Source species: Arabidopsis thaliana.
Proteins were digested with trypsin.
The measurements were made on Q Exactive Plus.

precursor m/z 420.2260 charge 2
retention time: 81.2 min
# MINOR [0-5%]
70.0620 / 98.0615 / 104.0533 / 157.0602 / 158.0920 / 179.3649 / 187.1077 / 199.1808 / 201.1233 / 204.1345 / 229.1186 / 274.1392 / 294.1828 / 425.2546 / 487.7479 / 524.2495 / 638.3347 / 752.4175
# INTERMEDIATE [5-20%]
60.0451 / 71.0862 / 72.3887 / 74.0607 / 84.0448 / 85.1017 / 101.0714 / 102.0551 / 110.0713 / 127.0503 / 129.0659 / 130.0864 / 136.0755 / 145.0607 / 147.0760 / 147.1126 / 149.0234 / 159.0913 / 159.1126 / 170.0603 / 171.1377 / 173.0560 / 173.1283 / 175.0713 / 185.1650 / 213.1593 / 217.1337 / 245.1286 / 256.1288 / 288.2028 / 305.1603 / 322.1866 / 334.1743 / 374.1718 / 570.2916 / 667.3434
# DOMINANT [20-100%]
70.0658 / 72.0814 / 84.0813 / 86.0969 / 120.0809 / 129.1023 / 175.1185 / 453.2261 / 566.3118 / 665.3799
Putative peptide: SSVLMFR
Reliability: 0.99
Also possible: none in contention
Molecular formula: C37H62N10O10S
Monoisotopic mass: 838.4371 Da
Precursor mass error: +0.4 ppm
Cleavages seen: 6 of 6
Neutral mass: 838.437 Da
Order not fixed by the main ion series: none
Matched peaks: 60.0451 a1 | 72.0814 Imm-V | 86.0969 Imm-L/I | 104.0533 Imm-M | 120.0809 Imm-F | 147.0760 a2 | 157.0602 b2-18 | 158.0920 y1-17 | 159.1126 internal-SV-28 | 175.0713 b2 | 175.1185 y1 | 185.1650 internal-VL-28 | 187.1077 internal-SV | 213.1593 internal-VL | 256.1288 b3-18 | 274.1392 b3 | 305.1603 y2-17 | 322.1866 y2 | 453.2261 y3 | 566.3118 y4 | 665.3799 y5 | 752.4175 y6